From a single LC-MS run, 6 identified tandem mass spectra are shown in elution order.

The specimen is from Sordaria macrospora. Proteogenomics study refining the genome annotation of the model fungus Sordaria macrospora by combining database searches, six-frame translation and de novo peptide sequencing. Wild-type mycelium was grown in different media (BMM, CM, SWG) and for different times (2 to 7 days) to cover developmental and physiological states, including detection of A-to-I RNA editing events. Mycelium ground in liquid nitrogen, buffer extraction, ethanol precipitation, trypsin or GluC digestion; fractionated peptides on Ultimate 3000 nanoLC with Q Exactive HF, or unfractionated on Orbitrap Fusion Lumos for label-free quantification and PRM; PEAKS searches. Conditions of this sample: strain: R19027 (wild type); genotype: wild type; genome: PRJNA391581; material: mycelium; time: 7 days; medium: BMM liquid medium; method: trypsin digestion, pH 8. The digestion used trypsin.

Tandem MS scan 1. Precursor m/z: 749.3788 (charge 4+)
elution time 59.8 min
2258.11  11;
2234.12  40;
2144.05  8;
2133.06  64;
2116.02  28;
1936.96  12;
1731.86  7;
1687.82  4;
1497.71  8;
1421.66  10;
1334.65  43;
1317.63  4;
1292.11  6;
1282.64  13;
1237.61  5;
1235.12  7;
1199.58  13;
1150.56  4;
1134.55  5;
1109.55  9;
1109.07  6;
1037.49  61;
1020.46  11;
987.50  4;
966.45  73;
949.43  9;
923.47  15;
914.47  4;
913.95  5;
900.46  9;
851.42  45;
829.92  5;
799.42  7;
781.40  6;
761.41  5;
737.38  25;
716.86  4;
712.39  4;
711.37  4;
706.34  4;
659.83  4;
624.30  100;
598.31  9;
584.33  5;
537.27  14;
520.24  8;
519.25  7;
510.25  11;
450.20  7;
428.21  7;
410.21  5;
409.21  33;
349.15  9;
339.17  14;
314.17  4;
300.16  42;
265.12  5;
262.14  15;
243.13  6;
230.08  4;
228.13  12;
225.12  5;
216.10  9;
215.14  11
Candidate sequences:
* VAELNAYTPVHIHQSPSLADNLSQFDK (near certain)
Chemical formula: C133H204N36O43; Explained intensity: 85%; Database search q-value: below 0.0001; Stretches of unproven order: V1-E3, L4-A6, P9-V10, I12-Q14, D26-K27
Peaks accounted for:
2258.11  11 <b21>;
2234.12  40 <y20>;
2144.05  8 <b20>;
2133.06  64 <y19>;
2116.02  28 <y19-NH3>;
1936.96  12 <y17>;
1731.86  7 <none>;
1687.82  4 <none>;
1497.71  8 <none>;
1421.66  10 <y13>;
1334.65  43 <y12>;
1317.63  4 <y12-NH3>;
1292.11  6 <none>;
1282.64  13 <y23-H2O++>;
1237.61  5 <y11>;
1235.12  7 <none>;
1199.58  13 <none>;
1150.56  4 <y10>;
1134.55  5 <none>;
1109.55  9 <none>;
1109.07  6 <y20-NH3++>;
1037.49  61 <y9>;
1020.46  11 <y9-NH3>;
987.50  4 <none>;
966.45  73 <y8>;
949.43  9 <y8-NH3>;
923.47  15 <none>;
914.47  4 <b17-NH3++>;
913.95  5 <b17-H2O++>;
900.46  9 <y16++>;
851.42  45 <y7>;
829.92  5 <none>;
799.42  7 <none>;
781.40  6 <none>;
761.41  5 <none>;
737.38  25 <y6>;
716.86  4 <none>;
712.39  4 <PVHIHQ internal>;
711.37  4 <none>;
706.34  4 <none>;
659.83  4 <none>;
624.30  100 <y5>;
598.31  9 <b6>;
584.33  5 <none>;
537.27  14 <y4>;
520.24  8 <y4-NH3>;
519.25  7 <y9++>;
510.25  11 <b5-NH3>;
450.20  7 <NAYT internal>;
428.21  7 <AELN internal>;
410.21  5 <none>;
409.21  33 <y3>;
349.15  9 <NAY internal>;
339.17  14 <none>;
314.17  4 <AEL internal>;
300.16  42 <b3>;
265.12  5 <YT internal>;
262.14  15 <y2>;
243.13  6 <EL internal>;
230.08  4 <DN internal>;
228.13  12 <LN internal>;
225.12  5 <EL-H2O internal>;
216.10  9 <QS internal>;
215.14  11 <EL-CO internal>

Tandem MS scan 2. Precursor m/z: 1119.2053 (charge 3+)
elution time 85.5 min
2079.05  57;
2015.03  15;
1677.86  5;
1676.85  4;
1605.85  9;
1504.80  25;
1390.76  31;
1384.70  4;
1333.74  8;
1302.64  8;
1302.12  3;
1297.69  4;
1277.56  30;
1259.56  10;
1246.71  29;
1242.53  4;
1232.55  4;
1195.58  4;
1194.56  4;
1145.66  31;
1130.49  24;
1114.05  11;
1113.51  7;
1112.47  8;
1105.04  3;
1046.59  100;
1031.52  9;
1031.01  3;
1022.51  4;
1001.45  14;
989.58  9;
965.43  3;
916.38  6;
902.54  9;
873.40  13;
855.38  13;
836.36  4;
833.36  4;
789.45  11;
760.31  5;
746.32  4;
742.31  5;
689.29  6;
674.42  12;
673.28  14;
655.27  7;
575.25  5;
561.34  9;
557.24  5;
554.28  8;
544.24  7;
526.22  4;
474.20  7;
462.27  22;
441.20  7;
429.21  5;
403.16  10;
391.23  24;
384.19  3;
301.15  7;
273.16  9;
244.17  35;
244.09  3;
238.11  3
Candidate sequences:
* SGGVQDESLQEFPTGM(ox)ATNGSTVGSIDLVAFPK (near certain)
Chemical formula: C144H227N37O53S; Explained intensity: 83%; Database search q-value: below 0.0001; Protein: DUF7779 domain-containing protein (SMACR_12808, A0A8S8ZJ90); Position in protein: 314-346; Stretches of unproven order: S1-V4, P13-A17, P32-K33
Peaks accounted for:
2079.05  57 <y21>;
2015.03  15 <none>;
1677.86  5 <none>;
1676.85  4 <none>;
1605.85  9 <y16>;
1504.80  25 <y15>;
1390.76  31 <y14>;
1384.70  4 <none>;
1333.74  8 <y13>;
1302.64  8 <none>;
1302.12  3 <none>;
1297.69  4 <none>;
1277.56  30 <b12>;
1259.56  10 <b12-H2O>;
1246.71  29 <y12>;
1242.53  4 <none>;
1232.55  4 <none>;
1195.58  4 <none>;
1194.56  4 <none>;
1145.66  31 <y11>;
1130.49  24 <b11>;
1114.05  11 <none>;
1113.51  7 <none>;
1112.47  8 <b11-H2O>;
1105.04  3 <y22-NH3++>;
1046.59  100 <y10>;
1031.52  9 <y21-NH3++>;
1031.01  3 <y21-H2O++>;
1022.51  4 <none>;
1001.45  14 <b10>;
989.58  9 <y9>;
965.43  3 <none>;
916.38  6 <none>;
902.54  9 <y8>;
873.40  13 <b9>;
855.38  13 <b9-H2O>;
836.36  4 <none>;
833.36  4 <none>;
789.45  11 <y7>;
760.31  5 <b8>;
746.32  4 <none>;
742.31  5 <b8-H2O>;
689.29  6 <none>;
674.42  12 <y6>;
673.28  14 <b7>;
655.27  7 <b7-H2O>;
575.25  5 <PTGM(ox)AT internal>;
561.34  9 <y5>;
557.24  5 <none>;
554.28  8 <none>;
544.24  7 <b6>;
526.22  4 <b6-H2O>;
474.20  7 <PTGM(ox)A internal>;
462.27  22 <y4>;
441.20  7 <none>;
429.21  5 <b5>;
403.16  10 <PTGM(ox) internal>;
391.23  24 <y3>;
384.19  3 <none>;
301.15  7 <b4>;
273.16  9 <a4>;
244.17  35 <y2>;
244.09  3 <QD internal>;
238.11  3 <none>

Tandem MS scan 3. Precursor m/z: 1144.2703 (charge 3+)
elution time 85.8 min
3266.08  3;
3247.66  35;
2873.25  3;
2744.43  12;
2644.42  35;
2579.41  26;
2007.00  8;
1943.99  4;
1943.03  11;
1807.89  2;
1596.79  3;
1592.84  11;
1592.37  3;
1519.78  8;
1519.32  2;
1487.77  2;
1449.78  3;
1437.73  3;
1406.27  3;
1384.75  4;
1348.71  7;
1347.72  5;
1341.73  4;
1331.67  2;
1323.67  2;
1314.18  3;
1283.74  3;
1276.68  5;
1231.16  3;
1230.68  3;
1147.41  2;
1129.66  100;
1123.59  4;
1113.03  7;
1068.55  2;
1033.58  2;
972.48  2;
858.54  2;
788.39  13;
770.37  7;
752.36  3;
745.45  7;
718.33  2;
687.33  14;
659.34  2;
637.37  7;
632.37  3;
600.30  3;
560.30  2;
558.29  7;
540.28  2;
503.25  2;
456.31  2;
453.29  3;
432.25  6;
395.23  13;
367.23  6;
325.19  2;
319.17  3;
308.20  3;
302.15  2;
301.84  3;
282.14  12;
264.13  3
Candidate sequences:
* SPPIYETPSPINKPLNSFTAM(ox)PSSIITVLGSR (very likely)
Chemical formula: C154H248N38O48S; Explained intensity: 57%; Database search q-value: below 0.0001; Protein: tRNA-guanine(15) transglycosylase-like domain-containing protein (SMACR_08348, A0A8S8ZQT1); Position in protein: 87-118; Stretches of unproven order: S1-P3, P8-S9, P10-T19, P22-S24, T27-V28, G30-R32
Peaks accounted for:
3266.08  3 <none>;
3247.66  35 <none>;
2873.25  3 <none>;
2744.43  12 <y26>;
2644.42  35 <none>;
2579.41  26 <y25-CH4SO>;
2007.00  8 <none>;
1943.99  4 <none>;
1943.03  11 <none>;
1807.89  2 <none>;
1596.79  3 <none>;
1592.84  11 <none>;
1592.37  3 <none>;
1519.78  8 <none>;
1519.32  2 <none>;
1487.77  2 <none>;
1449.78  3 <none>;
1437.73  3 <none>;
1406.27  3 <none>;
1384.75  4 <none>;
1348.71  7 <none>;
1347.72  5 <y13>;
1341.73  4 <none>;
1331.67  2 <none>;
1323.67  2 <none>;
1314.18  3 <none>;
1283.74  3 <none>;
1276.68  5 <y12>;
1231.16  3 <none>;
1230.68  3 <none>;
1147.41  2 <none>;
1129.66  100 <y11>;
1123.59  4 <none>;
1113.03  7 <none>;
1068.55  2 <none>;
1033.58  2 <none>;
972.48  2 <b9>;
858.54  2 <y8>;
788.39  13 <b7>;
770.37  7 <b7-H2O>;
752.36  3 <none>;
745.45  7 <y7>;
718.33  2 <none>;
687.33  14 <b6>;
659.34  2 <a6>;
637.37  7 <PSPINK internal>;
632.37  3 <y6>;
600.30  3 <PPIYE internal>;
560.30  2 <none>;
558.29  7 <b5>;
540.28  2 <b5-H2O>;
503.25  2 <none>;
456.31  2 <none>;
453.29  3 <none>;
432.25  6 <y4>;
395.23  13 <b4>;
367.23  6 <a4>;
325.19  2 <PIN internal>;
319.17  3 <y3>;
308.20  3 <PPI internal>;
302.15  2 <y3-NH3>;
301.84  3 <none>;
282.14  12 <b3>;
264.13  3 <b3-H2O>

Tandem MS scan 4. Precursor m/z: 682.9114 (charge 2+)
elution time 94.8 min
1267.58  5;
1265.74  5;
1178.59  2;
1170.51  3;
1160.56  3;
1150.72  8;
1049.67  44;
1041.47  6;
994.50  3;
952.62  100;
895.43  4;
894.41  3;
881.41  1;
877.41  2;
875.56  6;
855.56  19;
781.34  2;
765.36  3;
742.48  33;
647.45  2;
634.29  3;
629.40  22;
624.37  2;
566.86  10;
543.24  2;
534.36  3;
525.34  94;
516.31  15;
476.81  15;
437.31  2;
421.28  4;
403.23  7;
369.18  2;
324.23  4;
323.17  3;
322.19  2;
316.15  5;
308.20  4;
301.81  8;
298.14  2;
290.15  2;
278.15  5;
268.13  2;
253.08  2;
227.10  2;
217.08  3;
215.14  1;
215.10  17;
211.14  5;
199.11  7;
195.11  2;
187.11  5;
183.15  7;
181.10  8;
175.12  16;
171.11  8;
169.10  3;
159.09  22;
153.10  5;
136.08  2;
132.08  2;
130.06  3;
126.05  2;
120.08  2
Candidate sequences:
* VDTPPILLILDR (near certain)
Chemical formula: C63H109N15O18; Explained intensity: 81%; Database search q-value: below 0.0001; Protein: Vacuolar protein sorting-associated protein 45 (SMACR_05365, A0A8S8ZLG8); Position in protein: 222-233; Stretches of unproven order: none
Peaks accounted for:
1267.58  5 <none>;
1265.74  5 <y11>;
1178.59  2 <none>;
1170.51  3 <none>;
1160.56  3 <none>;
1150.72  8 <y10>;
1049.67  44 <y9>;
1041.47  6 <none>;
994.50  3 <none>;
952.62  100 <y8>;
895.43  4 <none>;
894.41  3 <none>;
881.41  1 <none>;
877.41  2 <none>;
875.56  6 <none>;
855.56  19 <y7>;
781.34  2 <none>;
765.36  3 <none>;
742.48  33 <y6>;
647.45  2 <PPILLI internal>;
634.29  3 <none>;
629.40  22 <y5>;
624.37  2 <y11-H2O++>;
566.86  10 <y10-H2O++>;
543.24  2 <none>;
534.36  3 <PPILL internal>;
525.34  94 <y9++>;
516.31  15 <y4>;
476.81  15 <y8++>;
437.31  2 <PILL internal>;
421.28  4 <PPIL internal>;
403.23  7 <y3>;
369.18  2 <none>;
324.23  4 <PIL internal>;
323.17  3 <none>;
322.19  2 <none>;
316.15  5 <b3>;
308.20  4 <PPI internal>;
301.81  8 <none>;
298.14  2 <b3-H2O>;
290.15  2 <y2>;
278.15  5 <none>;
268.13  2 <none>;
253.08  2 <none>;
227.10  2 <none>;
217.08  3 <DT internal>;
215.14  1 <none>;
215.10  17 <b2>;
211.14  5 <PI internal>;
199.11  7 <TP internal>;
195.11  2 <PP internal>;
187.11  5 <a2>;
183.15  7 <PI-CO internal>;
181.10  8 <TP-H2O internal>;
175.12  16 <y1>;
171.11  8 <TP-CO internal>;
169.10  3 <none>;
159.09  22 <none>;
153.10  5 <none>;
136.08  2 <none>;
132.08  2 <none>;
130.06  3 <none>;
126.05  2 <none>;
120.08  2 <none>

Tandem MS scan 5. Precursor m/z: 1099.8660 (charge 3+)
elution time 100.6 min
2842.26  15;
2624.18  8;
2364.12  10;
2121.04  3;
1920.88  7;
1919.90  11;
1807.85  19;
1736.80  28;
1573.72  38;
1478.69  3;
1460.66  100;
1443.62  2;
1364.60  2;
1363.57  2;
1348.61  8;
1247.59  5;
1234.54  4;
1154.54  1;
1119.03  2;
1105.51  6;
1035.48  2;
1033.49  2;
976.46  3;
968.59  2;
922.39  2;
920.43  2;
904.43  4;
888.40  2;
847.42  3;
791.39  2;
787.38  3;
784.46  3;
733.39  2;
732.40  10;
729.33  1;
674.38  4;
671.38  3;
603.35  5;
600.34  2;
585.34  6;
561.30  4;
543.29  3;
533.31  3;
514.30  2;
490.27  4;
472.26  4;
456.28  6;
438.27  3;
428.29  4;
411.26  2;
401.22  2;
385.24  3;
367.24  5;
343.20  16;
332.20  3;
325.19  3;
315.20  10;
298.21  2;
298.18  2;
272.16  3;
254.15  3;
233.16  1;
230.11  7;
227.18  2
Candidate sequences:
* ASAILFAMEGADSLIAYLPEEEEDAQETKR (near certain)
Chemical formula: C143H225N35O52S; Explained intensity: 81%; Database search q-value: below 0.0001; Protein: Oxidoreductase (SMACR_08481, A0A8S8ZJW1); Position in protein: 70-99; Stretches of unproven order: A1-A3, M8-E9, G10-D12, S13-L14, A25-Q26, E27-R30
Peaks accounted for:
2842.26  15 <y25>;
2624.18  8 <y23>;
2364.12  10 <y21>;
2121.04  3 <y18>;
1920.88  7 <y16>;
1919.90  11 <none>;
1807.85  19 <y15>;
1736.80  28 <y14>;
1573.72  38 <y13>;
1478.69  3 <none>;
1460.66  100 <y12>;
1443.62  2 <y12-NH3>;
1364.60  2 <none>;
1363.57  2 <y11>;
1348.61  8 <none>;
1247.59  5 <none>;
1234.54  4 <y10>;
1154.54  1 <none>;
1119.03  2 <none>;
1105.51  6 <y9>;
1035.48  2 <none>;
1033.49  2 <none>;
976.46  3 <y8>;
968.59  2 <none>;
922.39  2 <none>;
920.43  2 <none>;
904.43  4 <y15++>;
888.40  2 <none>;
847.42  3 <y7>;
791.39  2 <none>;
787.38  3 <y13++>;
784.46  3 <none>;
733.39  2 <none>;
732.40  10 <y6>;
729.33  1 <none>;
674.38  4 <b7>;
671.38  3 <none>;
603.35  5 <b6>;
600.34  2 <none>;
585.34  6 <b6-H2O>;
561.30  4 <none>;
543.29  3 <none>;
533.31  3 <y4>;
514.30  2 <none>;
490.27  4 <none>;
472.26  4 <none>;
456.28  6 <b5>;
438.27  3 <b5-H2O>;
428.29  4 <a5>;
411.26  2 <none>;
401.22  2 <none>;
385.24  3 <SAIL internal>;
367.24  5 <none>;
343.20  16 <b4>;
332.20  3 <LFA internal>;
325.19  3 <b4-H2O>;
315.20  10 <a4>;
298.21  2 <AIL internal>;
298.18  2 <none>;
272.16  3 <SAI internal>;
254.15  3 <SAI-H2O internal>;
233.16  1 <none>;
230.11  7 <b3>;
227.18  2 <IL internal>

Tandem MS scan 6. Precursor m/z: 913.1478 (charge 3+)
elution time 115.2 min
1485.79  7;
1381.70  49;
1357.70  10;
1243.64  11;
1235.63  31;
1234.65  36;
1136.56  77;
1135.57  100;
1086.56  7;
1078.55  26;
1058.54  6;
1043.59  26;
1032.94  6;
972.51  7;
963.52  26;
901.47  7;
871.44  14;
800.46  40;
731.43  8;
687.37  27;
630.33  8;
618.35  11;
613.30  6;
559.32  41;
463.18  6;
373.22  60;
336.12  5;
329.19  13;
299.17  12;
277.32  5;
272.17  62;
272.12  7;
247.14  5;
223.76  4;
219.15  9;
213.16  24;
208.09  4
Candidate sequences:
* AINPSFLDGGLTGIFVGDYLQSVTPR (near certain)
Chemical formula: C125H193N31O38; Explained intensity: 67%; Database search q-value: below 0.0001; Protein: Translocase of outer membrane 40 kDa subunit (SMACR_07561, A0A8S8ZZA0); Position in protein: 161-186; Stretches of unproven order: A1-N3, P4-F6, L7-G13, S22-V23, P25-R26
Peaks accounted for:
1485.79  7 <b15-H2O>;
1381.70  49 <y12>;
1357.70  10 <none>;
1243.64  11 <b13>;
1235.63  31 <none>;
1234.65  36 <y11>;
1136.56  77 <none>;
1135.57  100 <y10>;
1086.56  7 <none>;
1078.55  26 <y9>;
1058.54  6 <none>;
1043.59  26 <none>;
1032.94  6 <none>;
972.51  7 <none>;
963.52  26 <y8>;
901.47  7 <none>;
871.44  14 <none>;
800.46  40 <y7>;
731.43  8 <none>;
687.37  27 <y6>;
630.33  8 <b6>;
618.35  11 <none>;
613.30  6 <b6-NH3>;
559.32  41 <y5>;
463.18  6 <none>;
373.22  60 <y3>;
336.12  5 <GDY internal>;
329.19  13 <none>;
299.17  12 <b3>;
277.32  5 <none>;
272.17  62 <y2>;
272.12  7 <VGD internal>;
247.14  5 <FV internal>;
223.76  4 <none>;
219.15  9 <FV-CO internal>;
213.16  24 <none>;
208.09  4 <none>